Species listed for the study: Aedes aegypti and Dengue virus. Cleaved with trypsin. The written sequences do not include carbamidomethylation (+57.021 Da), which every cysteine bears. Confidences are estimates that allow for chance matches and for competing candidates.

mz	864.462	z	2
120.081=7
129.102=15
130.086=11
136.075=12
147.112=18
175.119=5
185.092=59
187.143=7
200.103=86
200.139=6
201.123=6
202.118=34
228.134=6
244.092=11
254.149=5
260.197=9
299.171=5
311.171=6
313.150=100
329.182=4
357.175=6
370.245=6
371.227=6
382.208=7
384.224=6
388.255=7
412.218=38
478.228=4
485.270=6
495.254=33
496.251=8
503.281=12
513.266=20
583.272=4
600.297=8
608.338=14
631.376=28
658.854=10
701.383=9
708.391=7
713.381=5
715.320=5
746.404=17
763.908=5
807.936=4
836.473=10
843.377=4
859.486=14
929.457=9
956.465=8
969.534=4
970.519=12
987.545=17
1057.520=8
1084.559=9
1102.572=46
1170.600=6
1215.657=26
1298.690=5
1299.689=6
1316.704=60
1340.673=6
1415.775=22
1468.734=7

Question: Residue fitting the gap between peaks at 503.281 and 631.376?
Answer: They sit 128.095 apart, and that matches lysine (K) (residue mass 128.095).

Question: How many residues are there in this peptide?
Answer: Residue count: 15.

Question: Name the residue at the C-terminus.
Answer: It is lysine (K).

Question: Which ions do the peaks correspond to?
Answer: y1 = 147.112 | y2 = 260.197 | y3 = 388.255 | y4 = 503.281 | y5 = 631.376 | y6 = 746.404 | y7 = 859.486 | y8 = 987.545 | y9 = 1102.572 | y10 = 1215.657 | y11 = 1316.704 | y11^2 = 658.854 | y12 = 1415.775 | y12^2 = 708.391 | y14^2 = 807.936 | b2 = 185.092 | b3 = 313.150 | b4 = 412.218 | b5 = 513.266 | b12 = 1340.673 | b13 = 1468.734 | y1-18 = 129.102 | y1-17 = 130.086 | y3-18 = 370.245 | y3-17 = 371.227 | y4-18 = 485.270 | y8-18 = 969.534 | y8-17 = 970.519 | y9-18 = 1084.559 | y11-18 = 1298.690 | y13-17^2 = 763.908 | b5-18 = 495.254 | a4 = 384.224 | internal AQ = 200.103 | internal QV-28 = 200.139 | internal VT = 201.123 | internal QV = 228.134 | internal DQ = 244.092 | internal AQV = 299.171 | internal QVT-18 = 311.171 | internal QVT = 329.182 | internal IDQ = 357.175 | y11-18 13C = 1299.689

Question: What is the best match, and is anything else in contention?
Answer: (ac)-AAQVTIDQLDKDQIK
Match confidence: 0.99
Other contenders: n/a

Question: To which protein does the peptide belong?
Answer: Mitochondrial import inner membrane translocase subunit (AaeL_AAEL002523, A0A1S4F203, Aedes aegypti), residues 2 to 16.

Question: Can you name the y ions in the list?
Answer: y1, y2, y3, y4, y5, y6, y7, y8, y9, y10, y11, y12 and y14.

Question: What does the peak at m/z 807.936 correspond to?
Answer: Ion y14^2 is the peak at m/z 807.936: the last 14 residues (AQVTIDQLDKDQIK), charge 2+.

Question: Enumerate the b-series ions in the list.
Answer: b2, b3, b4, b5, b12 and b13.